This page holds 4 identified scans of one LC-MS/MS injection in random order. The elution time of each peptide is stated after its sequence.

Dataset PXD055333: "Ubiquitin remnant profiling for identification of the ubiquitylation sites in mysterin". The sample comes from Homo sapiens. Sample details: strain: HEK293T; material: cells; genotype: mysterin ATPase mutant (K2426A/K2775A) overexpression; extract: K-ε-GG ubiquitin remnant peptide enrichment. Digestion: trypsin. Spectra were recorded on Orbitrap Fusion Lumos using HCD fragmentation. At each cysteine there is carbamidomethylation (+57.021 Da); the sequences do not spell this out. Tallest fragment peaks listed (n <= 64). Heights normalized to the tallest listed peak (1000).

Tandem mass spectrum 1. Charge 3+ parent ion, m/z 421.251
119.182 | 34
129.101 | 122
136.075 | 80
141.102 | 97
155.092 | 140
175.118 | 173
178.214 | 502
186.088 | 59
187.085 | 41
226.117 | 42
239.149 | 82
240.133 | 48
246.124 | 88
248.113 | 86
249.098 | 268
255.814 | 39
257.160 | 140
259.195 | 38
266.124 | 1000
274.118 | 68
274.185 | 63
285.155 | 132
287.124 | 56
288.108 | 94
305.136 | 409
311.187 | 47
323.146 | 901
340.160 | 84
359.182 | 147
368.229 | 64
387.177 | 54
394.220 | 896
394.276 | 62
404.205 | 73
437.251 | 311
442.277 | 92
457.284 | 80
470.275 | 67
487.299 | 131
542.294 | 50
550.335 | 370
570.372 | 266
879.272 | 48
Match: KNNIK(gg)LYVR
Posterior probability: 99%
Matched peaks: 175.118 is y1 | 274.185 is y2 | 437.251 is y3 | 550.335 is y4 | 470.275 is b4 | 257.160 is y2-NH3 | 226.117 is b2-NH3 | 340.160 is b3-NH3 | 442.277 is a4 | 136.075 is Y immonium
RT (min): 39.2

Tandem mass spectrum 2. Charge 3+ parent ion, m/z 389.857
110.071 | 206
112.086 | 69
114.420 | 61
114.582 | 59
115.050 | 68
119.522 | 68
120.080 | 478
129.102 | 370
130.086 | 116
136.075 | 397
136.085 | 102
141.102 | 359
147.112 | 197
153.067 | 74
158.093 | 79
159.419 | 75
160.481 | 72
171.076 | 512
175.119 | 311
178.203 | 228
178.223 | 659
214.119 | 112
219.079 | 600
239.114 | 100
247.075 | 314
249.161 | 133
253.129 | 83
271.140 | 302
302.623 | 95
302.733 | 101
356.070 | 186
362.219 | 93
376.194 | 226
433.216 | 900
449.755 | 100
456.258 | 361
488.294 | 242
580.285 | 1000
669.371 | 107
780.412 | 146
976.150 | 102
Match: DMVK(gg)FGGSGR
Posterior probability: 99%
Matched peaks: 175.119 is y1 | 376.194 is y4 | 433.216 is y5 | 580.285 is y6 | 247.075 is b2 | 158.093 is y1-NH3 | 219.079 is a2 | 112.086 is R-NH3 immonium | 120.080 is F immonium
RT (min): 43.8

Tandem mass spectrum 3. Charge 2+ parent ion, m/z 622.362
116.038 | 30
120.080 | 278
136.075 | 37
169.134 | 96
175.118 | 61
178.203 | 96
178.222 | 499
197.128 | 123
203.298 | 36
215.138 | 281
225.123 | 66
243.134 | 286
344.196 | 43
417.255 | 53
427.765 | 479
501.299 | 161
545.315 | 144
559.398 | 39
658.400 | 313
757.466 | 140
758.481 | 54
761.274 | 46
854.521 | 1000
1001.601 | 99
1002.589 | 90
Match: ELFPVLQK(gg)R
Posterior probability: 99%
Matched peaks: 175.118 is y1 | 417.255 is y2 | 545.315 is y3 | 658.400 is y4 | 757.466 is y5 | 854.521 is y6 | 427.765 is y6^2 | 1001.601 is y7 | 501.299 is y7^2 | 243.134 is b2 | 225.123 is b2-H2O | 215.138 is a2 | 169.134 is internal PV-CO | 197.128 is internal PV | 344.196 is internal FPV | 120.080 is F immonium
RT (min): 61.2

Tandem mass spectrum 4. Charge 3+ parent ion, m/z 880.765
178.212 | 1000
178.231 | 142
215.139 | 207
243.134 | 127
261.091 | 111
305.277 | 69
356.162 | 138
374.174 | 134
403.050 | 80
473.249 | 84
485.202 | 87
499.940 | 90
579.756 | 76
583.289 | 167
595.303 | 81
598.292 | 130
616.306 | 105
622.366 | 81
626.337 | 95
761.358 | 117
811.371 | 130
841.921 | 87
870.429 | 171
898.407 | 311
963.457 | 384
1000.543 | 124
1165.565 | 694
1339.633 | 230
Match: ELMELVWGTK(gg)SSPGLSDTIFCR
Posterior probability: 99%
Matched peaks: 595.303 is y4 | 811.371 is y6 | 898.407 is y7 | 1165.565 is y10 | 583.289 is y10^2 | 1339.633 is y12 | 841.921 is y14^2 | 870.429 is y15^2 | 963.457 is y16^2 | 243.134 is b2 | 374.174 is b3 | 616.306 is b5 | 356.162 is b3-H2O | 485.202 is b4-H2O | 598.292 is b5-H2O | 215.139 is a2 | 261.091 is internal ME
RT (min): 93.2